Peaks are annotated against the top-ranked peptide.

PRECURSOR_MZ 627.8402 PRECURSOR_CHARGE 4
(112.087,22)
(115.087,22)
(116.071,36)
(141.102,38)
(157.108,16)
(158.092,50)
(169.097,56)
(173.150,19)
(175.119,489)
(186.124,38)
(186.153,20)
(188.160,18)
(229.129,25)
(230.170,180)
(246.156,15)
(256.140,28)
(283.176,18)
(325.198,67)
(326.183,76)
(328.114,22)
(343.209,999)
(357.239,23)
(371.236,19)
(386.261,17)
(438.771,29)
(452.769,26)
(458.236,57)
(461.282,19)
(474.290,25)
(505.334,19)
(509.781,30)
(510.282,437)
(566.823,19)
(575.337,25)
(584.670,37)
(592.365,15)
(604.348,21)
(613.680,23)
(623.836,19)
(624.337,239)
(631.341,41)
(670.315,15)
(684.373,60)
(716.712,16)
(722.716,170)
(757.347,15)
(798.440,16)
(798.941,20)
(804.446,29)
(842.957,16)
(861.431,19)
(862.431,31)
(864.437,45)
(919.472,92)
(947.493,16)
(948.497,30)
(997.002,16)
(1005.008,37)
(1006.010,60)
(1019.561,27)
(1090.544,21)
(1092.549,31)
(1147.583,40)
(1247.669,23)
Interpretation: not identified
Observed mass: 2507.332 Da

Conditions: In terms of species, the sample is from Mus musculus. Recorded for this sample: strain: C57BL/6 background; material: tibialis anterior muscle; health: mixed: healthy and Duchenne muscular dystrophy models; time: 16 weeks of age; multiplexed genotypes: wild type, mdx, mdx52 (3 mice each); fraction: IEF fraction 29. Digestion: trypsin. Spectra were recorded on Q Exactive using HCD fragmentation.